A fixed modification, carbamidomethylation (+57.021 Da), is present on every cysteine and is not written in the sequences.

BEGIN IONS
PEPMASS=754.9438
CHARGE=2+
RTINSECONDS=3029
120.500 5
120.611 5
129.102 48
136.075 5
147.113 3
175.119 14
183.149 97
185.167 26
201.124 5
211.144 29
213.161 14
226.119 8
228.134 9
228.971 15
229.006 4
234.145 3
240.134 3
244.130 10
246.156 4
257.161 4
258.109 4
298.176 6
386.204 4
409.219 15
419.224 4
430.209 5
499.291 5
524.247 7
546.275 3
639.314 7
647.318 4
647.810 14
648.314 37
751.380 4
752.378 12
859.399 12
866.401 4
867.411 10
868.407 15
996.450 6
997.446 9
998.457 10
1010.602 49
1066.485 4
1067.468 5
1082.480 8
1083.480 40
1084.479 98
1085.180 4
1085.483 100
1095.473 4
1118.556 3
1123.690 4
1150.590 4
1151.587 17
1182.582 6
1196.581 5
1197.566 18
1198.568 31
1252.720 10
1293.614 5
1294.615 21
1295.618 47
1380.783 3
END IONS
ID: KQEIPQEVVGLLR, fairly high
Mods: none
Molecular formula: C67H117N19O20
Error: +0.5 ppm
Backbone bonds with an ion: 5 of 12
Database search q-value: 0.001
Stretches of unproven order: P5-L12
Peak assignments: 1010.60 -> y9 | 175.12 -> y1 | 1252.72 -> y11 | 499.29 -> b4 | 1123.69 -> y10 | 386.20 -> b3 | 257.16 -> b2 | 1380.78 -> y12 | 240.13 -> b2-NH3

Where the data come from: The sample: organism: Metallosphaera javensis; material: whole cells; treatment: none (host monoculture). The proteins underwent trypsin digestion. Peptides were fragmented with HCD and the spectra were recorded on Orbitrap Exploris 480.